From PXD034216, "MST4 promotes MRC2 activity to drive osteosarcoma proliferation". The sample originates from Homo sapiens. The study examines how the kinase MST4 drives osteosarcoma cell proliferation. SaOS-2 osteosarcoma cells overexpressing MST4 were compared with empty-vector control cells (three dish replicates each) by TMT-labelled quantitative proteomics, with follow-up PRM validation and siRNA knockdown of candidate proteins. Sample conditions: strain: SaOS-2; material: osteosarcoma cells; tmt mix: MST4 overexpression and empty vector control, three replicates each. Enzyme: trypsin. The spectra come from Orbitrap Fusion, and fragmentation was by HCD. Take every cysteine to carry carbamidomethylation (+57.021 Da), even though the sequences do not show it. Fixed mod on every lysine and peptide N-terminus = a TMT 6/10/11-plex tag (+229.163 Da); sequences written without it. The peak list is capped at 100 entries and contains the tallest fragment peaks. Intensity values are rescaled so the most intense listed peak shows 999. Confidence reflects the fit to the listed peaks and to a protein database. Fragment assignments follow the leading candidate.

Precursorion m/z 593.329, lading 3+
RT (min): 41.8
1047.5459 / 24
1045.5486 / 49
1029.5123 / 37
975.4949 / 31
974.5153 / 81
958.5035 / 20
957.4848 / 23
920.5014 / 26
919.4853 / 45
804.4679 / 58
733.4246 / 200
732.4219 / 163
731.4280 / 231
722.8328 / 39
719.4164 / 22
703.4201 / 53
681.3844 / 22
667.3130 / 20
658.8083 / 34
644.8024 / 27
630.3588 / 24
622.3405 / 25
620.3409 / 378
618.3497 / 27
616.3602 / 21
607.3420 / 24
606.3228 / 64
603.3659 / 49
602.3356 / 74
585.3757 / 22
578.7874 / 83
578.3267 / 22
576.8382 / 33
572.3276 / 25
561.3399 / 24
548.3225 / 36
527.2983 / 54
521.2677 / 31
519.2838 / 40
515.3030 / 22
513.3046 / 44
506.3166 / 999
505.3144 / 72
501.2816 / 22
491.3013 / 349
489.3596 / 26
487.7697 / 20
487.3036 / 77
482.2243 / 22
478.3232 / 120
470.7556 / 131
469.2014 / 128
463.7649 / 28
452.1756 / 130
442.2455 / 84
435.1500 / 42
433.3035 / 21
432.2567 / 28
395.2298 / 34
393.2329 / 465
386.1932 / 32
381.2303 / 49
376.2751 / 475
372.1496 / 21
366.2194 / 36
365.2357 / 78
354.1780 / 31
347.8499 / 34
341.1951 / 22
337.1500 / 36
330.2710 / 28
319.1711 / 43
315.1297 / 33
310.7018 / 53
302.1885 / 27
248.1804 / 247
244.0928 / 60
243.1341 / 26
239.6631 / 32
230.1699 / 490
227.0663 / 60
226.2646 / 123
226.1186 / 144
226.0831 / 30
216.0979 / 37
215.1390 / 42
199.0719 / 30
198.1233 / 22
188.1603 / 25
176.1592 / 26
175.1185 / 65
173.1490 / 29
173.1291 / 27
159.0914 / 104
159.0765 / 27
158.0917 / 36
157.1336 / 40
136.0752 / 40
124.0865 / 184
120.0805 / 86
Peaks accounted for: Y immonium (136.08), internal PQ-CO (198.12), internal LE-CO (215.14), internal QD-CO (216.10), internal PQ (226.12), intact tag (230.17), internal LE (243.13), internal QD (244.09), internal QDA (315.13), internal PQQ (354.18), a1 (365.24), internal QQD (372.15), y1 (376.28), b1 (393.23), internal PQQD (469.20), a2 (478.32), y2 (491.30), b2 (506.32), y3-H2O (602.34), b3 (603.37), y3 (620.34), b4 (731.43), y4 (733.42), y5 (804.47), y6 (919.49), b6-NH3 (957.48), b6 (974.52), b7 (1045.55), y7 (1047.55)
Potential peptides:
  YIPQQDALEDK | very high
Mods: only the fixed ones | Matched intensity: 59% | Backbone bonds with an ion: 10 of 10 | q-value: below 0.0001 | Taxon: Homo sapiens | Precursor neutral mass: 1776.965 Da | Order taken from the database: none